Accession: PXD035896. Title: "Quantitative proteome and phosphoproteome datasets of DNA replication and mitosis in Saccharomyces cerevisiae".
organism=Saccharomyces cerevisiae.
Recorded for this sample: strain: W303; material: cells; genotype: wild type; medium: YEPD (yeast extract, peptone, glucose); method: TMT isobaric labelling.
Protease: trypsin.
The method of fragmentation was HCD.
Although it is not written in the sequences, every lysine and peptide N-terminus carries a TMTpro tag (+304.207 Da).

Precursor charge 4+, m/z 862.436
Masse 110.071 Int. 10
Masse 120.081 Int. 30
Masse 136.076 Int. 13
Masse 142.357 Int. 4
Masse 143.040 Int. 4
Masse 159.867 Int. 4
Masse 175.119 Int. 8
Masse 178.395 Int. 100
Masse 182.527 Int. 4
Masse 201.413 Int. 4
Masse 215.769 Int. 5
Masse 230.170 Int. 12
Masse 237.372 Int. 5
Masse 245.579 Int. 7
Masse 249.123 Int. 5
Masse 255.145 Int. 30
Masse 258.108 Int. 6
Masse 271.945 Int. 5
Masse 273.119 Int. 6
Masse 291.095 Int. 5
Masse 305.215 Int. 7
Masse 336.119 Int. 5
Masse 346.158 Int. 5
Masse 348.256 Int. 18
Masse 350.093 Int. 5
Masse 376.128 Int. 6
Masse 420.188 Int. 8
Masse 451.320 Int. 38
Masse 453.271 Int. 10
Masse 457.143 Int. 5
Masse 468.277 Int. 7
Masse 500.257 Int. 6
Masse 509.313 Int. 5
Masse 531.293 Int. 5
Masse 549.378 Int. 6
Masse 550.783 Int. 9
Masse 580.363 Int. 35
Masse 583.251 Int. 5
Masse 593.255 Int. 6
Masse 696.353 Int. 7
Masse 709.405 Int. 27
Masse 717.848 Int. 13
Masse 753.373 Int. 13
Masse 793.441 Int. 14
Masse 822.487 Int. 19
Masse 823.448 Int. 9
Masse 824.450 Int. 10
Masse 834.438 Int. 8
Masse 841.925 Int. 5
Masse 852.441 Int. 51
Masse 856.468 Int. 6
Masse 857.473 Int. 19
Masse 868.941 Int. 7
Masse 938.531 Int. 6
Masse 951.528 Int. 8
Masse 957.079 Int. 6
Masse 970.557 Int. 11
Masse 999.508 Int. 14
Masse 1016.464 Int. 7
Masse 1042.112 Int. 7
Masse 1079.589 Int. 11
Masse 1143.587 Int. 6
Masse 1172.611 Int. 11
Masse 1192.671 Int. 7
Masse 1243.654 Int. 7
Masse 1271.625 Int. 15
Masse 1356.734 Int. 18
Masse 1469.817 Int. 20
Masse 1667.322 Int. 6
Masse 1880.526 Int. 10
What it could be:
1) FEDGVFTGNYVTGVEDGYIQELEEK: secure, 99%
Chemical formula: C143[13C]14H234N30[15N]4O52 | Cleavages seen: 12 of 24 | Protein: Amidophosphoribosyltransferase (ADE4, P04046) | Taxon: Saccharomyces cerevisiae
Ion assignments: y1 451.32; y2 580.36; y3 709.41; y4 822.49; y5 951.53; y6 1079.59; y7 1192.67; b3 696.35; b4 753.37; b5 852.44; b6 999.51; b9 1271.63; y6-H2O++ 531.29; b5-H2O 834.44; a5 824.45; internal TGN 273.12; internal DGY 336.12; internal FTGN 420.19; imm F 120.08; imm Y 136.08; tag ion 305.22